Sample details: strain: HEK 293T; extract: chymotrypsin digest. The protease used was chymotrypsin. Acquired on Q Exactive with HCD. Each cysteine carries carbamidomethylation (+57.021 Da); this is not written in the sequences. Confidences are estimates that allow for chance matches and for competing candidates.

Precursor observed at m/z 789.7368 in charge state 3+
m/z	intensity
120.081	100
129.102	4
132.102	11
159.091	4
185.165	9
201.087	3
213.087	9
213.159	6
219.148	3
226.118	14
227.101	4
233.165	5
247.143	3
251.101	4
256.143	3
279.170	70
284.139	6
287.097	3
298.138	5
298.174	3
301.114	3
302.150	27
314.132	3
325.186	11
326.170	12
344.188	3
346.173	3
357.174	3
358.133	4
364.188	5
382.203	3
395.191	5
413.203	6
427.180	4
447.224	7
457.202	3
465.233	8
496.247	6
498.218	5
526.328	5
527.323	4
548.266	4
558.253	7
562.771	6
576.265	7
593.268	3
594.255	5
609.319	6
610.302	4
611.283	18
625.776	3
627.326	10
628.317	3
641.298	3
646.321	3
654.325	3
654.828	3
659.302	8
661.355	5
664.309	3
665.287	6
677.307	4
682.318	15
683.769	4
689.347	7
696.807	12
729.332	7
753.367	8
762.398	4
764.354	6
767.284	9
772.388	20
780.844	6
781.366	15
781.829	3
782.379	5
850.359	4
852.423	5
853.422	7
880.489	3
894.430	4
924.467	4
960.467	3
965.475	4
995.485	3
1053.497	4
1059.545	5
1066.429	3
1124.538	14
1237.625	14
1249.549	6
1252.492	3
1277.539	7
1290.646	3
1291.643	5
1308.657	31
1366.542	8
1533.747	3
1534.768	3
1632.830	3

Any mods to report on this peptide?
None.

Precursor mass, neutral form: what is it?
The value is 2366.189 Da, the product of (m/z − 1.00728) and 3.

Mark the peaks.
immonium F = 120.08, y1 = 132.10, immonium W = 159.09, int. EA = 201.09, int. VF-CO = 219.15, b2-NH3 = 226.12, int. PE = 227.10, int. VF = 247.14, int. PW-CO = 256.14, y2 = 279.17, int. PW = 284.14, int. GND = 287.10, int. PEA = 298.14, int. NDA = 301.11, int. PQV = 325.19, b3 = 344.19, int. GNDA = 358.13, int. PEAE = 427.18, int. PQVGN = 496.25, int. PEAEA = 498.22, b10++ = 562.77, b5-H2O = 609.32, b5-NH3 = 610.30, b5 = 627.33, b12-NH3++ = 646.32, b12++ = 654.83, b7 = 853.42, b8 = 924.47, b19++ = 995.49, b9 = 1053.50, y10 = 1059.55, b10 = 1124.54, b11 = 1237.63, b12-H2O = 1290.65, b12-NH3 = 1291.64, b12 = 1308.66, b14 = 1533.75, b15 = 1632.83

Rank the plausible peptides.
KNTPWPEAEAIAPQVGNDAVFL
Confidence: high
Other possibilities: none found

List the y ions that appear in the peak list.
y1, y2 and y10.

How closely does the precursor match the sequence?
The expected m/z is 789.7375, making the error -0.9 ppm.